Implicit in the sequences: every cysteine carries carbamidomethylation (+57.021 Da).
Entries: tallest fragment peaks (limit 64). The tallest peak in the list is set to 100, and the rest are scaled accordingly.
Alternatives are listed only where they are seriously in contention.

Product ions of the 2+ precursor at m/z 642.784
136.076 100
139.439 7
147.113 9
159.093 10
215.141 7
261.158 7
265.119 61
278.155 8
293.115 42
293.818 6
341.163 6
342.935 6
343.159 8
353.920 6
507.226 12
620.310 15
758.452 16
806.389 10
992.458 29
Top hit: YEGEWINDMK
Estimated confidence: 0.99
Also possible: none close
Share of listed intensity explained: 81%
Stretches of unproven order: Y1-E2, G3-E4, N7-D8
Peak annotations: immonium Y at 136.076 | y1 at 147.113 | immonium W at 159.093 | a2 at 265.119 | y2 at 278.155 | b2 at 293.115 | y4 at 507.226 | y5 at 620.310 | y6 at 806.389 | y8 at 992.458

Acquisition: Recorded for this sample: organism: Plasmodium falciparum; strain: NF54; extract: streptavidin pull-down of biotinylated proteins; method: nanoLC-MS/MS Orbitrap Exploris 480 DDA positive mode. The digesting enzyme was trypsin. The fragments were produced by HCD.